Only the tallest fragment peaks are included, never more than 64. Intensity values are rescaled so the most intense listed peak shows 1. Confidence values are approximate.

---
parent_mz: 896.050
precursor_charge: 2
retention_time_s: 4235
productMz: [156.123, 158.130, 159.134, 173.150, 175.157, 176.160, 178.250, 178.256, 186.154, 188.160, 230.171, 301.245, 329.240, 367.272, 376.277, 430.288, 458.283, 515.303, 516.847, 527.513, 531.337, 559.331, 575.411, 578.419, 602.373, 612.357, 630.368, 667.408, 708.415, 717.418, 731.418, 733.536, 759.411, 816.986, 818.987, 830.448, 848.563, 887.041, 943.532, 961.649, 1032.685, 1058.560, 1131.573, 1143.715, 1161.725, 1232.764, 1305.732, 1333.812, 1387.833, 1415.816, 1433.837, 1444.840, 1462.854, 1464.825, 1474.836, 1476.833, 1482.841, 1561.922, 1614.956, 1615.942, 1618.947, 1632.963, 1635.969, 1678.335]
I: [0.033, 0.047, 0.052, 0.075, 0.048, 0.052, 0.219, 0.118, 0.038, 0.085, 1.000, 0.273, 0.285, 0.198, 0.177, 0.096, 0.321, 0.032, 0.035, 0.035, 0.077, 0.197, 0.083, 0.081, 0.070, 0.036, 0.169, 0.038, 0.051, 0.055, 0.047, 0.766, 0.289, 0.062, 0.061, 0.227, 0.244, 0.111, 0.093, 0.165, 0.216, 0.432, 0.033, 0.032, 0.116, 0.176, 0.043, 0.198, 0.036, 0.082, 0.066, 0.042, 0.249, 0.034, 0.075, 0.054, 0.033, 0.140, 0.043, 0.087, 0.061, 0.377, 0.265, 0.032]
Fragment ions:
230.17: tag ion
301.25: a1
329.24: b1
376.28: y1
430.29: a2
458.28: b2
516.85: y5++
531.34: a3
559.33: b3
602.37: a4
612.36: b4-H2O
630.37: b4
667.41: y8++
708.42: b9++
731.42: a5
733.54: y2
759.41: b5
830.45: b6
848.56: y3
887.04: p-H2O++
943.53: b7
961.65: y4
1032.69: y5
1058.56: b8
1143.72: y6-H2O
1161.73: y6
1232.76: y7
1333.81: y8
1415.82: b9
1444.84: y9-H2O
1462.85: y9
ID: (+229.16)-VETAEAIN(+0.98)K(+229.16)K(+229.16) 0.99
Monoisotopic mass: 1790.0758 Da | Protein: Putative cell wall binding repeat 2-containing protein (Dhaf_4483, B8FWI6) | Taxon: Desulfitobacterium hafniense | Observed mass: 1790.085 Da | Order taken from the database: none

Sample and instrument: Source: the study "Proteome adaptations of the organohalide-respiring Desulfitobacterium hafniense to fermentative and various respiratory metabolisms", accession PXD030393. Biological source: Desulfitobacterium hafniense DCB-2. Experimental condition: strain: DCB-2; material: cells; extract: OFF-Gel peptide fraction; fraction: 03. Proteolytic enzyme: trypsin. These are HCD spectra acquired on Orbitrap Fusion Lumos.